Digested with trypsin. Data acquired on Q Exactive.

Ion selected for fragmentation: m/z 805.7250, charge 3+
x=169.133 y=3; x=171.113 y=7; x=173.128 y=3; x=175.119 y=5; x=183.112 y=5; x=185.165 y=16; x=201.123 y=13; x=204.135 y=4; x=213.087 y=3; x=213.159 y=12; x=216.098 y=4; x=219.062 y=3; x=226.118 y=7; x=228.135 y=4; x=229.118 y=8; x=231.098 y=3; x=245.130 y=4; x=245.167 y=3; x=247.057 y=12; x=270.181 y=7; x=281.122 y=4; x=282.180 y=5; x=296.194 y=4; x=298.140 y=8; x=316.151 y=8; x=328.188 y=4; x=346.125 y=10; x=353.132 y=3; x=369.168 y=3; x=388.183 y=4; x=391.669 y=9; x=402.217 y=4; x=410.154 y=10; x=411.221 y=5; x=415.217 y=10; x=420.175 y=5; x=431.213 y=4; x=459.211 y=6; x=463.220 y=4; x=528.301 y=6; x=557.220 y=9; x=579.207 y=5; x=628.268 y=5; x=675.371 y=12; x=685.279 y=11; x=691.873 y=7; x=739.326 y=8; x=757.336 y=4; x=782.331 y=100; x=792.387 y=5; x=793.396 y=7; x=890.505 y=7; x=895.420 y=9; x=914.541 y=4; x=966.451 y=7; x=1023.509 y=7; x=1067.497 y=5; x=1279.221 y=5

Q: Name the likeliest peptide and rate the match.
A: VLDSLFPC(mmts)VLGGTTAIPGAFGC(mmts)GK
Conf.: 0.99

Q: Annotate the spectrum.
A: 782.33 y8, 185.17 a2, 201.12 SL internal, 213.16 b2, 247.06 PC(mmts) internal, 675.37 b6, 685.28 y7, 410.15 y4, 346.13 PC(mmts)V internal, 415.22 b4, 895.42 y9, 557.22 y5, 391.67 y8^2+, 298.14 LDS-H2O internal, 229.12 LD internal, 316.15 LDS internal, 226.12 PGA internal, 270.18 VLG internal, 966.45 y10, 171.11 LG internal, 528.30 b5, 459.21 PC(mmts)VL internal, 628.27 y6, 183.11 SL-H2O internal, 1067.50 y11, 282.18 AIP internal, 579.21 PGAFGC(mmts) internal, 328.19 b3, 463.22 DSLF internal, 228.14 LGG internal, 204.14 y2, 216.10 GGT internal, 245.13 FP internal, 173.13 SL-CO internal, 219.06 PC(mmts)-CO internal, 353.13 y3